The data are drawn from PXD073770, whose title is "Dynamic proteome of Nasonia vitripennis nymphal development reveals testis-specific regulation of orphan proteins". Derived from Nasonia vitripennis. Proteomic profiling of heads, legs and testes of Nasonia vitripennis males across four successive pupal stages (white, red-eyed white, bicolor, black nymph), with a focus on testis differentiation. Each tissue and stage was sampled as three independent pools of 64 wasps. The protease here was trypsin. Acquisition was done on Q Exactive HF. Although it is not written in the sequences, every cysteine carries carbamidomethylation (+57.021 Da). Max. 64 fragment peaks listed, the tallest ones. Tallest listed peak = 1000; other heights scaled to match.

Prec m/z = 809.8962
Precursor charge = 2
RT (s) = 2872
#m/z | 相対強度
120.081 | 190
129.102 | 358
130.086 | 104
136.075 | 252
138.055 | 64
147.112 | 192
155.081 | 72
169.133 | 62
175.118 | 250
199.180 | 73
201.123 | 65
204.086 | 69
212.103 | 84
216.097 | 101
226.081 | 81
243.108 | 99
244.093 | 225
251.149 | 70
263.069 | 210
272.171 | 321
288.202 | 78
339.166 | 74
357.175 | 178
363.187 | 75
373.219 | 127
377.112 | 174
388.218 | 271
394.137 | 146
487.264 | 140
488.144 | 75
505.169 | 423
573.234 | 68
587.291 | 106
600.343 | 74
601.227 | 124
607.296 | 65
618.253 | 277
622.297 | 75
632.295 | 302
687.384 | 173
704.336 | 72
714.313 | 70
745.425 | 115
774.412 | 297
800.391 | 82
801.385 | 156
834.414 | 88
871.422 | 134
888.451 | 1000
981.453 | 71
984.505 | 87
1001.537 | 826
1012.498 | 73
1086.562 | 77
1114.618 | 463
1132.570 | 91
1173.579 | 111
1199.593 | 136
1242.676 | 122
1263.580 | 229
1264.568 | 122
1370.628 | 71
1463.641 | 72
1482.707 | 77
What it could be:
1) M[+15.9949]DNQLINSSLNTPR, 99%
Elemental formula: C65H111N21O25S
Theoretical neutral mass: 1617.7781 Da
Precursor error: -0.1 ppm
Share of listed intensity explained: 53%
Taxon: Nasonia vitripennis
Order not fixed by the main ion series: M1-D2
Peaks accounted for: y1 +R = 175.118; y2 +P = 272.171; y3 +T = 373.219; y4 +N = 487.264; y5 +L = 600.343; y7 +SS = 774.412; y8 +N = 888.451; y9 +I = 1001.537; y10 +L = 1114.618; y11 +Q = 1242.676; b2 +M[+15.9949]D = 263.069; b3 +N = 377.112; b4 +Q = 505.169; b5 +L = 618.253; y8-NH3 = 871.422; y9-NH3 = 984.505; b4-NH3 = 488.144; b5-NH3 = 601.227; b6-NH3 = 714.313; p-NH3²⁺ = 801.385; internal SL = 201.123; internal NT = 216.097; internal NQ = 243.108